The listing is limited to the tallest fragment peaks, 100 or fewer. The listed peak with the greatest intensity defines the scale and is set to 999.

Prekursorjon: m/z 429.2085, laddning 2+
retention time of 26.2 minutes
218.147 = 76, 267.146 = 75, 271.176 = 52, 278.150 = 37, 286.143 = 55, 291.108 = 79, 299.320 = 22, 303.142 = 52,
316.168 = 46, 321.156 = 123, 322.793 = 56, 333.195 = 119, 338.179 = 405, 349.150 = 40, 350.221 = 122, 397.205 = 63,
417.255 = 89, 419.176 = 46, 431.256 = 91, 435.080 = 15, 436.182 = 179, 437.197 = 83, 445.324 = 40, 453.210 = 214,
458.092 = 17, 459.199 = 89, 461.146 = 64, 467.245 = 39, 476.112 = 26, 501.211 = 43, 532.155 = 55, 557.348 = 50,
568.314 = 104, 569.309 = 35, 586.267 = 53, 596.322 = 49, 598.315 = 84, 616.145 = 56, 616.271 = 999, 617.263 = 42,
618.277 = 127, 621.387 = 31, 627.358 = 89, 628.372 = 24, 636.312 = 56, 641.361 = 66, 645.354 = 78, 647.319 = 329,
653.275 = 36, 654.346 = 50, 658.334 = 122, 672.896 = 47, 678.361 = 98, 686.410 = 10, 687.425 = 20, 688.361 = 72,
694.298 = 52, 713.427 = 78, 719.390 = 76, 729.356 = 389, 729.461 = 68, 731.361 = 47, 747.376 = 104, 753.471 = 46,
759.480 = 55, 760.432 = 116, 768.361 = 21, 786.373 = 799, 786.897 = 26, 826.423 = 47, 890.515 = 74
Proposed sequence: AGLYDYR
Confidence: firm, 99%
Mods: none
Calculated monoisotopic mass: 856.4079 Da
Precursor error: -6.4 ppm
Observed mass: 856.402 Da
Stretches of unproven order: Y6-R7
Fragment matches: 321.156 y2-NH3; 338.179 y2; 436.182 y3-NH3; 453.210 y3; 616.271 y4; 729.356 y5; 768.361 y6-H2O; 786.373 y6

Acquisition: Digestion enzyme: trypsin. What were the spectra measured on? timsTOF Pro.